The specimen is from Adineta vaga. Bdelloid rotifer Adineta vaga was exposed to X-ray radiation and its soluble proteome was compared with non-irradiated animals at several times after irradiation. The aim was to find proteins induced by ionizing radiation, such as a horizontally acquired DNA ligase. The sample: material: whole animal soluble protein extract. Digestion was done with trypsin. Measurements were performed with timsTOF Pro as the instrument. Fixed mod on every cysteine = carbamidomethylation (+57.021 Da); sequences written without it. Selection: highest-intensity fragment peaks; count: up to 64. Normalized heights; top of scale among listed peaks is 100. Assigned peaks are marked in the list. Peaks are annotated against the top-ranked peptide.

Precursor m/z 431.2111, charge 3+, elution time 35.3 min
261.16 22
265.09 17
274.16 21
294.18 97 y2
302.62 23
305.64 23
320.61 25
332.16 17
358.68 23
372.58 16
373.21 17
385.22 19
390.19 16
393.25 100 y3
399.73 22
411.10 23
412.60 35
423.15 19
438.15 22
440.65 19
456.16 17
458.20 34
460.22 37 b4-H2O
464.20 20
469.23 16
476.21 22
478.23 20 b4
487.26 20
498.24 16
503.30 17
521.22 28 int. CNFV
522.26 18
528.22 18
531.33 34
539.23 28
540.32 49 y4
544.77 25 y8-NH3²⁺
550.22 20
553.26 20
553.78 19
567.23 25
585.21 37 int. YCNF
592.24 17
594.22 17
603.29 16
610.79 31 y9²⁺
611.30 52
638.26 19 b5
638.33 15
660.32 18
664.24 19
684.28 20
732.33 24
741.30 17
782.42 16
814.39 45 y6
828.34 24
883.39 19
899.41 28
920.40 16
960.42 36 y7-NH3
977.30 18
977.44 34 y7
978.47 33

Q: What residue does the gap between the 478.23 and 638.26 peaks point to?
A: The step is 160.03; cysteine (C) with carbamidomethylation has residue mass 160.03 and matches it.

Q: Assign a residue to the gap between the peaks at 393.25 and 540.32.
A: Taking the difference yields 147.07, in agreement with phenylalanine (F), residue mass 147.07.

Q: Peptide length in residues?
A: Residue count: 10.

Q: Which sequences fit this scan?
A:
1. ADKYCNFVFK, firm, 99%